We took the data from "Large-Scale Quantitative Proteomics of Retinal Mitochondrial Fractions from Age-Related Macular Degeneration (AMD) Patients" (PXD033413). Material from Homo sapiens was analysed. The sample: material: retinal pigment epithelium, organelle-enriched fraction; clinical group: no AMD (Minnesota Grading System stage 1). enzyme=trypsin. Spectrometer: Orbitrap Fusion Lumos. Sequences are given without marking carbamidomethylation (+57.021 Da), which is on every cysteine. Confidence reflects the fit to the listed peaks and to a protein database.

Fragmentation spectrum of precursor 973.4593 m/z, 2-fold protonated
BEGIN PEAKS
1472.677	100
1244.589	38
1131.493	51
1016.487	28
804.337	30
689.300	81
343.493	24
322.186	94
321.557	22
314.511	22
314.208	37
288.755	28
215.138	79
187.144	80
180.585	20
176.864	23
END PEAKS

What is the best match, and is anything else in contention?
TIVCPMIDVIDHDDFR, probability 99%

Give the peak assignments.
mz,ion
187.144,a2+
215.138,b2+
314.208,b3+
322.186,y2+
689.300,y5+
804.337,y6+
1016.487,y8+
1131.493,y9+
1244.589,y10+
1472.677,y12+

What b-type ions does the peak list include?
b2 and b3.

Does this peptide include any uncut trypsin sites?
None were missed.